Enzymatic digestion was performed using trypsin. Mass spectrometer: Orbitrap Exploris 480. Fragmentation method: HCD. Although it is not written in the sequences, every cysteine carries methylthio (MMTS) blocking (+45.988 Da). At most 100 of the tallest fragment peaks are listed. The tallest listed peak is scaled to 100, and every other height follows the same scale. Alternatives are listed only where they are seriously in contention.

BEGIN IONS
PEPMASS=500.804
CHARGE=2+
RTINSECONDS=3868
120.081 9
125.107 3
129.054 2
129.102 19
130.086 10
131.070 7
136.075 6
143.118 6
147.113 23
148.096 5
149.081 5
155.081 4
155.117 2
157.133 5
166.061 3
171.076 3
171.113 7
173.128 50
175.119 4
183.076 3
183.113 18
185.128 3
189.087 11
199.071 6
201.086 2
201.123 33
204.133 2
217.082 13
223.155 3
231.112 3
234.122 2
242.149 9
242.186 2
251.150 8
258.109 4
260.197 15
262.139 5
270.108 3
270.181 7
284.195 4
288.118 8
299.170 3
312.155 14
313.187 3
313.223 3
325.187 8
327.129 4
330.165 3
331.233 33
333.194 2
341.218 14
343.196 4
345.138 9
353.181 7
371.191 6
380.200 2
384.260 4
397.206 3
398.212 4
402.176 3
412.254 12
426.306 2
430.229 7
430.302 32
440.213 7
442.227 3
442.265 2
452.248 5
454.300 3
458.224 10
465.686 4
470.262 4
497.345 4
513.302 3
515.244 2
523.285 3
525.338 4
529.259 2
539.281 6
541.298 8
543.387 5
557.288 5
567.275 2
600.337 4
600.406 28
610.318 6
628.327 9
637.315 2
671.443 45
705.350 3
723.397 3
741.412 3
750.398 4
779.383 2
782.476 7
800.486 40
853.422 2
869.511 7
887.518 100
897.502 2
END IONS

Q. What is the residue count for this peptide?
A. 10 amino acid residues.

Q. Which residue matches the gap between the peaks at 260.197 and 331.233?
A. Observed 71.036, residue mass 71.037, matched to alanine (A).

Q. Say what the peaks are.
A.
y1+ +K: 147.113
y2+ +L: 260.197
y3+ +A: 331.233
y4+ +V: 430.302
y5+ +I: 543.387
y6+ +G: 600.406
y7+ +A: 671.443
y8+ +E: 800.486
y9+ +S: 887.518
b2+ +IS: 201.123
b3+ +E: 330.165
b5+ +AG: 458.224
b8+ +IVA: 741.412
y1-H2O+: 129.102
y1-NH3+: 130.086
y2-H2O+: 242.186
y3-H2O+: 313.223
y8-H2O+: 782.476
y9-H2O+: 869.511
b2-H2O+: 183.113
b3-H2O+: 312.155
b5-H2O+: 440.213
b8-H2O+: 723.397
a2+: 173.128
a5+: 430.229
int(GI-CO): 143.118
int(AL-CO): 157.133
int(GI): 171.113
int(EA-H2O): 183.076
int(AL): 185.128
int(SE-CO): 189.087
int(SE-H2O): 199.071
int(EA): 201.086
int(SE): 217.082
int(AGI): 242.149
int(EAG): 258.109
int(SEA-H2O): 270.108
int(GIV): 270.181
int(IVA): 284.195
int(SEA): 288.118
int(AGIV): 341.218
int(SEAG): 345.138
int(EAGI): 371.191

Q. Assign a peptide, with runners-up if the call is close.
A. ISEAGIVALK (firm)

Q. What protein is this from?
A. WPP domain-containing protein (AXG93_1543s1190, A0A176VYM4), residues 472 to 481 (shared; other genes: 1).

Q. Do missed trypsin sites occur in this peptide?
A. There are none.

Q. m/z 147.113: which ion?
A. That's y1+ at m/z 147.113, in other words the last residue (K), charge 1+.

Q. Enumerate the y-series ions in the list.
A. y1, y2, y3, y4, y5, y6, y7, y8 and y9.